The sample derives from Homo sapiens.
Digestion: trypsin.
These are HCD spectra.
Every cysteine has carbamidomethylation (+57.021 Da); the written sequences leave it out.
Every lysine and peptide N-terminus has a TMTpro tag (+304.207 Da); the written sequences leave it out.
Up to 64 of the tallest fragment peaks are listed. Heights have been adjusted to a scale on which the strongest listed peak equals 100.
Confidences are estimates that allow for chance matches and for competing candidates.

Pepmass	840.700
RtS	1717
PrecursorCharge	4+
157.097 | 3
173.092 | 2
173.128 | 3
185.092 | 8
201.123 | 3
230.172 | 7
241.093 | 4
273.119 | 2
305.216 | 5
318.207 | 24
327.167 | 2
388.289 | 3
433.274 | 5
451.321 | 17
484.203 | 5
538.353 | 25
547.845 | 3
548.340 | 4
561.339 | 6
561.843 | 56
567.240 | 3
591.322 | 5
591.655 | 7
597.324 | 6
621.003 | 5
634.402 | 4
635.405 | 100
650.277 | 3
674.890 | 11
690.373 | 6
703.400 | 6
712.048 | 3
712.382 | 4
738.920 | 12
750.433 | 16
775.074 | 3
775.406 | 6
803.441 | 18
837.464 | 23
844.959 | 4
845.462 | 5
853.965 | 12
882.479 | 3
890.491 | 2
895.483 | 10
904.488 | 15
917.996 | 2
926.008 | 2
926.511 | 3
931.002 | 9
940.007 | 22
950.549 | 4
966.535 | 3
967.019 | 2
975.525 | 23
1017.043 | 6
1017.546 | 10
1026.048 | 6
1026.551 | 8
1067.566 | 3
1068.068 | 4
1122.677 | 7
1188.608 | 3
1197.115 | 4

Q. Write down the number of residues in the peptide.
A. 24 residues in total.

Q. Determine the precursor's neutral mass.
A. The calculation (m/z − 1.00728) × 4 returns 3358.771 Da.

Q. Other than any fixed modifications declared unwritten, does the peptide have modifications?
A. Modifications to report: none.

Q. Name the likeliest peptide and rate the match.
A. QQEKPEGAETTAATTNGSLSDPSK
Confidence: very high

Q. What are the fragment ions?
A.
157.097,PS-CO internal
173.092,TA internal
173.128,SL-CO internal
185.092,PS internal
201.123,SL internal
273.119,TNG internal
305.216,tag ion
318.207,y3^2
433.274,b1
451.321,y1
484.203,PEGAE internal
538.353,y2
561.843,b4^2
635.405,y3
674.890,b6^2
690.373,b3
703.400,b7^2
738.920,b8^2
750.433,y4
803.441,b9^2
837.464,y5
844.959,b10-H2O^2
845.462,b10-H2O^2+i
853.965,b10^2
895.483,b11-H2O^2
904.488,b11^2
931.002,b12-H2O^2
940.007,b12^2
950.549,y6
967.019,b13-NH3^2
975.525,b13^2
1017.043,b14-H2O^2
1017.546,b14-NH3^2
1026.048,b14^2
1026.551,b14^2+i
1067.566,b15-H2O^2
1068.068,b15-NH3^2
1122.677,b4
1197.115,b18-NH3^2

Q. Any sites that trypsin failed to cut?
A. None.

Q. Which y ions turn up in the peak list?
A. y1, y2, y3, y4, y5 and y6.

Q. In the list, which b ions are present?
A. b1, b3, b4, b6, b7, b8, b9, b10, b11, b12, b13 and b14.

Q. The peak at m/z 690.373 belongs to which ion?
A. m/z 690.373 represents b3, namely the first 3 residues (QQE), charge 1+.